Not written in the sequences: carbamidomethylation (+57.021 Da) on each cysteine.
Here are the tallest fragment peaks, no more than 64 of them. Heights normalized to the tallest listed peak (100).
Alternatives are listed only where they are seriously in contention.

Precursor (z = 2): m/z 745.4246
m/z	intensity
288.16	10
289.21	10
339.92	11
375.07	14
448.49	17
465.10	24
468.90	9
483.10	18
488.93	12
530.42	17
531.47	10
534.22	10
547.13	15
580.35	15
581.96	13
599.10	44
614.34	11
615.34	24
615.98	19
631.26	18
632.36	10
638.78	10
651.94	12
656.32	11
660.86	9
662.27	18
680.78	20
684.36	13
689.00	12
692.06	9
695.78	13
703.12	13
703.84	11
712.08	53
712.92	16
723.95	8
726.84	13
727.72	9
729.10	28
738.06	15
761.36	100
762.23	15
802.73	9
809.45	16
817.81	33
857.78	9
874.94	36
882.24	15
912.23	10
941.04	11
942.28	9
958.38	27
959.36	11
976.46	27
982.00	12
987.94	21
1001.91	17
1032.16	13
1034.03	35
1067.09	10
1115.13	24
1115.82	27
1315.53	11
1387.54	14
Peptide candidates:
  IFNQLLETGVSLR (0.99)
Theoretical neutral mass: 1488.8300 Da
Intensity explained: 21%
Source protein: Type IV pilus assembly protein PilB (C8U37_102104, A0A2T5IQA5)
Species: Trichococcus patagoniensis
Neutral mass: 1488.835 Da
Order not shown by the fragments: F2-L5, E7-S11, L12-R13
Labelled peaks:
288.16	10	y2
289.21	10	?
339.92	11	?
375.07	14	b3 or y3
448.49	17	?
465.10	24	?
468.90	9	?
483.10	18	?
488.93	12	?
530.42	17	?
531.47	10	?
534.22	10	?
547.13	15	?
580.35	15	?
581.96	13	?
599.10	44	?
614.34	11	?
615.34	24	y6-NH3 or y11²⁺
615.98	19	?
631.26	18	?
632.36	10	?
638.78	10	?
651.94	12	?
656.32	11	?
660.86	9	?
662.27	18	?
680.78	20	?
684.36	13	?
689.00	12	y12²⁺
692.06	9	?
695.78	13	?
703.12	13	?
703.84	11	?
712.08	53	?
712.92	16	?
723.95	8	?
726.84	13	?
727.72	9	?
729.10	28	?
738.06	15	?
761.36	100	y7
762.23	15	y7 iso1
802.73	9	?
809.45	16	?
817.81	33	?
857.78	9	?
874.94	36	y8
882.24	15	?
912.23	10	?
941.04	11	?
942.28	9	?
958.38	27	?
959.36	11	?
976.46	27	?
982.00	12	?
987.94	21	?
1001.91	17	?
1032.16	13	?
1034.03	35	?
1067.09	10	?
1115.13	24	?
1115.82	27	y10 or b10
1315.53	11	?
1387.54	14	?

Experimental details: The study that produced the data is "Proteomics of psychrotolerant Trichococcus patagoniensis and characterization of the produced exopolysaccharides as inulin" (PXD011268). The sample under study is from Trichococcus patagoniensis. The protease here was trypsin. Fragmentation was carried out by CID, with LTQ Orbitrap as the instrument. Low-resolution MS/MS; allow 0.5 m/z on fragment masses.